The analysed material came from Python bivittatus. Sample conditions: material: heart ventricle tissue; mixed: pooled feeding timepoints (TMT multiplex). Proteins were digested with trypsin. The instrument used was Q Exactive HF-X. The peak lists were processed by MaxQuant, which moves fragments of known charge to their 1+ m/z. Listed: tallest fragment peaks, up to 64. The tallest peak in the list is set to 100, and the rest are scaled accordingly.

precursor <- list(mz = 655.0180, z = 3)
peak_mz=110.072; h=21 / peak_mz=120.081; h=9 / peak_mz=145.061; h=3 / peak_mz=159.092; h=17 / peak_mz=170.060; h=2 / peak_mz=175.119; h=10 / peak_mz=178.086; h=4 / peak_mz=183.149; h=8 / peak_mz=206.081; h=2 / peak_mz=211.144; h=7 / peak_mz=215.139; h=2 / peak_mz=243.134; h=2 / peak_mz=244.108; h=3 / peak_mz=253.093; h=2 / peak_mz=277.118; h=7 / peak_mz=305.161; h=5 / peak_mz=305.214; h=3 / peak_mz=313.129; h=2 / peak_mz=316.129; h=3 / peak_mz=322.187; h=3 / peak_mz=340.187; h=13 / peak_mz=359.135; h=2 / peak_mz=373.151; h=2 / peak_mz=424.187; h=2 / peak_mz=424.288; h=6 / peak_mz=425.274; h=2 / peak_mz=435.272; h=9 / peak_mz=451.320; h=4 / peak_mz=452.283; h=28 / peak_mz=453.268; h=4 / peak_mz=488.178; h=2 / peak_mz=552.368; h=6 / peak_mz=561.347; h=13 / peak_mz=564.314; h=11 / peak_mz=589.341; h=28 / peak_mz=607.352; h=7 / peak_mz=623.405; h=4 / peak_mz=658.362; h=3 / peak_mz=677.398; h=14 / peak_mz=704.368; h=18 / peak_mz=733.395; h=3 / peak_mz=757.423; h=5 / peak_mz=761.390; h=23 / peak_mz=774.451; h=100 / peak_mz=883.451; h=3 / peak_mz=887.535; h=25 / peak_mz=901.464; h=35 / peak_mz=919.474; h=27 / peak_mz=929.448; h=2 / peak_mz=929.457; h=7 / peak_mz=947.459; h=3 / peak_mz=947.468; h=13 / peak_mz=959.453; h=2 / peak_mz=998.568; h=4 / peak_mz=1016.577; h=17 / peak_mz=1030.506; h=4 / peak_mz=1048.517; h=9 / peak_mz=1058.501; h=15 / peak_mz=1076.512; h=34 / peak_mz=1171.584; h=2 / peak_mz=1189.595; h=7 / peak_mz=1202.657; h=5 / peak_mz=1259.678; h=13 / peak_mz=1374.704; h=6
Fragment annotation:
110.072  Imm-H
120.081  Imm-F
159.092  Imm-W
175.119  y1
183.149  int. LP-CO
211.144  int. LP
215.139  int. EL-CO
243.134  int. EL
244.108  int. GW
253.093  int. HN[Deamidated]
305.161  y2-NH3
305.214  cleaved tag
316.129  int. WE
322.187  y2
340.187  int. ELP
359.135  int. N[Deamidated]GW
373.151  int. GWE
424.288  a1
435.272  y3
452.283  b1
453.268  int. ELPL
488.178  int. N[Deamidated]GWE
561.347  a2
564.314  y4
589.341  b2
677.398  y5
704.368  b3
733.395  a4
757.423  y6-NH3
761.390  b4
774.451  y6
887.535  y7
919.474  a5
929.457  b5-H2O
947.468  b5
998.568  y8-H2O
1016.577  y8
1048.517  a6
1058.501  b6-H2O
1076.512  b6
1171.584  b7-H2O
1189.595  b7
1202.657  y9
1259.678  y10
1374.704  y11
Match: [TMTpro]-FHN[Deamidated]GWELPLEIFR, 0.99
Modifications: a TMTpro tag on the N-terminus and deamidation on N3 | Elemental formula: C88[13C]7H136N20[15N]2O23 | Bonds covered: 12 of 12 | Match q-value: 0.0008 | Species: Python bivittatus | Residues the ladder does not order: none